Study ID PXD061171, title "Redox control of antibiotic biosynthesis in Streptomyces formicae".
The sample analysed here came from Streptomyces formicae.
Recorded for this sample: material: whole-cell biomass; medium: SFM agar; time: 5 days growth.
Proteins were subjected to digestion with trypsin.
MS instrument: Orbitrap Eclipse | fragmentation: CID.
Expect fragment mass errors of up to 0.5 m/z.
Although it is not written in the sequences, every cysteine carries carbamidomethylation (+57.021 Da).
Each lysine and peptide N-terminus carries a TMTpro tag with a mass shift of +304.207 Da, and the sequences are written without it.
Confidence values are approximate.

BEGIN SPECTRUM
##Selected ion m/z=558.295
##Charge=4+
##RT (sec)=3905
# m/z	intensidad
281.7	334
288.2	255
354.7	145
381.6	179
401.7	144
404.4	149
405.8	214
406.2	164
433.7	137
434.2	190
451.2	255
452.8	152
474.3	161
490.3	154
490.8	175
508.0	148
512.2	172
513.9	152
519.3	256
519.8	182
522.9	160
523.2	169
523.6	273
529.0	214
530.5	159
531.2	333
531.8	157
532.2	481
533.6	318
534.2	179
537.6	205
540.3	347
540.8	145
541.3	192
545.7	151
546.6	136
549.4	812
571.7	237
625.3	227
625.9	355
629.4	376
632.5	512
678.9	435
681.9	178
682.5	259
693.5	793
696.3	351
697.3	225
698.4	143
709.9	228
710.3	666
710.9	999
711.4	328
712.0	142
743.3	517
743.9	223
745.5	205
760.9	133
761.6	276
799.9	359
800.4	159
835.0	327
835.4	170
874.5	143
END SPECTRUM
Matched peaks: 281.7 = y4++, 571.7 = y9++, 629.4 = y10++, 678.9 = y11++, 743.3 = y12++, 799.9 = y13++, 533.6 = y13+++, 406.2 = b1, 519.3 = b2, 632.5 = b3, 745.5 = b4, 874.5 = b5, 835.0 = b12++, 474.3 = y3-NH3
Possible peptides:
  TLLLEVDHEQADACRR - 99%
Modifications: only the fixed ones | Molecular formula: C87[13C]7H157N27[15N]2O31S | Matched intensity: 25% | Bond coverage: 8 of 15 | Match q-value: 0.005 | Protein match: DNA 3'-5' helicase (KY5_3639c, A0A291QB03) | Residues: 12-27 | Stretches of unproven order: H8-D12, A13-R16